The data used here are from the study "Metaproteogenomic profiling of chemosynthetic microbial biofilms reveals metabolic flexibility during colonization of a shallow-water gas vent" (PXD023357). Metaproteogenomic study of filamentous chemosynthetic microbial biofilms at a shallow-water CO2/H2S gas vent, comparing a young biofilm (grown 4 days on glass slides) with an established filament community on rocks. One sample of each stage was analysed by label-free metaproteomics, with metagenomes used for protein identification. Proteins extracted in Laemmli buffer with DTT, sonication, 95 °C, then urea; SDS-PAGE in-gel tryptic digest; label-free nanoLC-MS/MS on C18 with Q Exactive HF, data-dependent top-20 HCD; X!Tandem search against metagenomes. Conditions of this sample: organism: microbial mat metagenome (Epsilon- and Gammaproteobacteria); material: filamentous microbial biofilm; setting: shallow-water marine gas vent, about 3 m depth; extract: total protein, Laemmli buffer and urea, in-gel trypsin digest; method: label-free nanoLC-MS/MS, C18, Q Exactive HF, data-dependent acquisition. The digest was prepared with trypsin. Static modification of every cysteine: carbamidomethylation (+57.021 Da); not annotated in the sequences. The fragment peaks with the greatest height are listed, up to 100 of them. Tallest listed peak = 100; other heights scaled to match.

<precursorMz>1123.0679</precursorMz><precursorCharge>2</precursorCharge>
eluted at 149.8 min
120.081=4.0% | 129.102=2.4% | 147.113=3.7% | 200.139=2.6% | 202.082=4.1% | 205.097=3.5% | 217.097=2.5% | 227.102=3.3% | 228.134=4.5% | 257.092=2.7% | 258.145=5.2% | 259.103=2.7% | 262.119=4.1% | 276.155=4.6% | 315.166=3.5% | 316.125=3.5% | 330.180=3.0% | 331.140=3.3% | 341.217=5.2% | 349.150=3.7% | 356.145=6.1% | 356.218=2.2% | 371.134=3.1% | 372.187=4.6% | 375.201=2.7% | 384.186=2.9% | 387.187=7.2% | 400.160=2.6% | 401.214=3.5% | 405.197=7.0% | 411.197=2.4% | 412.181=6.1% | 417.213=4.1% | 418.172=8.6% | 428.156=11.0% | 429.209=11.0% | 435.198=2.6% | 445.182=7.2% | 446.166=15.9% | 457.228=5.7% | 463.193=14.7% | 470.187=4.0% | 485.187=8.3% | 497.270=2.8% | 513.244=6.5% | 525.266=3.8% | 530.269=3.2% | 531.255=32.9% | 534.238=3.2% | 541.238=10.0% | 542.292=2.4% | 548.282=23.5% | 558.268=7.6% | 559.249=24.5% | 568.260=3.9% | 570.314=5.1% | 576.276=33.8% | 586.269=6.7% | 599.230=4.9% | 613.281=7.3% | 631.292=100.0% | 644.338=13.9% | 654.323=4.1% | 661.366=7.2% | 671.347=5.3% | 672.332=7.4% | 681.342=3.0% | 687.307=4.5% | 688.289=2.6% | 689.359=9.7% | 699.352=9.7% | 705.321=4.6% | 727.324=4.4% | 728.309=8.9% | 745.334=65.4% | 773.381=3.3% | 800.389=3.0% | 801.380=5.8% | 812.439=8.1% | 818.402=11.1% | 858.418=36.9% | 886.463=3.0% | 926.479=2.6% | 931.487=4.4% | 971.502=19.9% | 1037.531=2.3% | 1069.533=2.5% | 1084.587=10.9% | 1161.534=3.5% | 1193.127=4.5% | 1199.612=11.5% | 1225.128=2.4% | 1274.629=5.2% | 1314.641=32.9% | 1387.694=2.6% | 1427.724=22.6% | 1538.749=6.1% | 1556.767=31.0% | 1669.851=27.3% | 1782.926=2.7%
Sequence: FGGSNIIEIDDLIINPEEEK (confidence 99%)
Elemental formula: C99H157N23O36
Monoisotopic mass: 2244.1162 Da
Share of listed intensity explained: 76%
Bonds covered: 18 of 19
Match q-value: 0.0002
Observed mass: 2244.121 Da
Assignments:
* 147.113 = y1+
* 276.155 = y2+
* 405.197 = y3+
* 534.238 = y4+
* 631.292 = y5+
* 745.334 = y6+
* 858.418 = y7+
* 971.502 = y8+
* 1084.587 = y9+
* 1199.612 = y10+
* 1314.641 = y11+
* 1427.724 = y12+
* 1556.767 = y13+
* 1669.851 = y14+
* 1782.926 = y15+
* 205.097 = b2+
* 262.119 = b3+
* 349.150 = b4+
* 463.193 = b5+
* 576.276 = b6+
* 689.359 = b7+
* 818.402 = b8+
* 931.487 = b9+
* 1161.534 = b11+
* 1274.629 = b12+
* 129.102 = y1-H2O+
* 258.145 = y2-H2O+
* 387.187 = y3-H2O+
* 613.281 = y5-H2O+
* 727.324 = y6-H2O+
* 728.309 = y6-NH3+
* 1538.749 = y13-H2O+
* 331.140 = b4-H2O+
* 445.182 = b5-H2O+
* 446.166 = b5-NH3+
* 558.268 = b6-H2O+
* 559.249 = b6-NH3+
* 671.347 = b7-H2O+
* 672.332 = b7-NH3+
* 800.389 = b8-H2O+
* 801.380 = b8-NH3+
* 435.198 = a5+
* 548.282 = a6+
* 661.366 = a7+
* 200.139 = internal NI-CO
* 202.082 = internal SN
* 227.102 = internal PE
* 228.134 = internal NI
* 259.103 = internal GSN
* 315.166 = internal SNI
* 316.125 = internal GGSN
* 341.217 = internal NII
* 356.145 = internal PEE
* 356.218 = internal IIE
* 372.187 = internal GSNI
* 457.228 = internal IDDL
* 470.187 = internal NPEE
* 485.187 = internal PEEE
* 120.081 = imm. F